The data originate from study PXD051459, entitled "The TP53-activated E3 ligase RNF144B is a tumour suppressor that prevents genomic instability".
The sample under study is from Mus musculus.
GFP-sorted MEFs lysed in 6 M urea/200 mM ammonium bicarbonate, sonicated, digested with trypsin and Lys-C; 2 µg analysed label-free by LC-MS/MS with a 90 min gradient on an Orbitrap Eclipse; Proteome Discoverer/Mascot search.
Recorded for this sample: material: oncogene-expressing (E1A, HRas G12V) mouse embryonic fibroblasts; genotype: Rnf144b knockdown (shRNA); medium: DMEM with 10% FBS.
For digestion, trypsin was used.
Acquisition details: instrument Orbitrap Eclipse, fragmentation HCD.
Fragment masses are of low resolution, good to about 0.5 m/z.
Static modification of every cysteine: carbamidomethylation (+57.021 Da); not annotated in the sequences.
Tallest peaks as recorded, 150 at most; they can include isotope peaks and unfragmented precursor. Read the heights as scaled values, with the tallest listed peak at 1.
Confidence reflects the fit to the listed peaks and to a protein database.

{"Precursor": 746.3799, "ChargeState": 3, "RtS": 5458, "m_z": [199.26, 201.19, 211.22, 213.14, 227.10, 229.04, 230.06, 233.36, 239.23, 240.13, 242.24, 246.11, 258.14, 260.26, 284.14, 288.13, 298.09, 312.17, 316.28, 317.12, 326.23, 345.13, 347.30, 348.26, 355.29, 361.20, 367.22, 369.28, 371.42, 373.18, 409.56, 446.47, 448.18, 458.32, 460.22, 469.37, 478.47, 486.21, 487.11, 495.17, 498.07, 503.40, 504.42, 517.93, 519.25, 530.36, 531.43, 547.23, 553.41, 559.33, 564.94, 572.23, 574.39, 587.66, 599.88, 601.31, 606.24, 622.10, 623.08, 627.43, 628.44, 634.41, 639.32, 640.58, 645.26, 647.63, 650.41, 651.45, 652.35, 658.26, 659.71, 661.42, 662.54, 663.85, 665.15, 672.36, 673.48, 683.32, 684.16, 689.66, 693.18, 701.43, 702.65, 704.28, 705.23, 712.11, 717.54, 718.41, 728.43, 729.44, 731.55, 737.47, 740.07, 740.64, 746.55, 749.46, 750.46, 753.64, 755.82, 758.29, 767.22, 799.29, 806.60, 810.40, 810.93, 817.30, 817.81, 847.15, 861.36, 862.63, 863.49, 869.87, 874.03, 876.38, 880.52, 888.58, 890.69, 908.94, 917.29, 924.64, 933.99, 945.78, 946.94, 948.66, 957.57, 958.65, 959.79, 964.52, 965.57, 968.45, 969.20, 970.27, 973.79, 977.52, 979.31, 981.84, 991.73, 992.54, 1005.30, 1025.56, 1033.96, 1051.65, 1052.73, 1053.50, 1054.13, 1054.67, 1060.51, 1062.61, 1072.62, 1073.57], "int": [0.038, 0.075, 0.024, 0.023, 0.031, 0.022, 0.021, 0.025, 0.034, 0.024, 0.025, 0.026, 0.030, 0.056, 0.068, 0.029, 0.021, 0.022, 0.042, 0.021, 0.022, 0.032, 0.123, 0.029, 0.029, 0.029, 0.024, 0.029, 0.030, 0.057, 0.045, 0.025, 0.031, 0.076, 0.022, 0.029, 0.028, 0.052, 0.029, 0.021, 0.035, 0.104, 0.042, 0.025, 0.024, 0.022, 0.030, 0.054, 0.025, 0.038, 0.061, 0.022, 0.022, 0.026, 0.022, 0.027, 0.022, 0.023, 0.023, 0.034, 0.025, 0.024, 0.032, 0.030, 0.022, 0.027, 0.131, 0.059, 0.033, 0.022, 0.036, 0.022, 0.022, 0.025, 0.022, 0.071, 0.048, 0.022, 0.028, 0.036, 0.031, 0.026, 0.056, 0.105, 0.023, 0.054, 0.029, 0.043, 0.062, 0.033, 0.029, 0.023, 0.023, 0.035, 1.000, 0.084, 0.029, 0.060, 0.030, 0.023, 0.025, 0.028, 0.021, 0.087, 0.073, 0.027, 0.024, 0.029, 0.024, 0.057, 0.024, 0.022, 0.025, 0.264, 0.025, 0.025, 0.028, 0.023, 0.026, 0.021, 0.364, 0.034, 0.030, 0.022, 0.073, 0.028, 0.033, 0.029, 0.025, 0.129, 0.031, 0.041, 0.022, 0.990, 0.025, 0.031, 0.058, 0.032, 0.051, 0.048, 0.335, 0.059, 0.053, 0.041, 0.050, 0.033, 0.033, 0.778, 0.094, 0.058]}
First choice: LGLSDMN[+0.9840]VYDHELVFGVSLK
Confidence: 0.90
Molecular formula: C101H157N23O32S
Theoretical neutral mass: 2236.1086 Da
Precursor error: +4.2 ppm
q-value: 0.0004
From protein: Bleomycin hydrolase (Blmh, Q8R016)
Residues: 336-355
Identified fragments: 977.52 -> y17++; 1062.61 -> y19++; 933.99 -> y16++; 1033.96 -> y18++; 876.38 -> y15++; 650.41 -> y6; 968.45 -> y17-H2O++; 347.30 -> y3; 704.28 -> y12++ or a7; 503.40 -> y5; 749.46 -> y7; 651.45 -> y6 isotope; 862.63 -> y8; 260.26 -> y2; 504.42 -> y5 isotope; 750.46 -> y7 isotope; 863.49 -> y8 isotope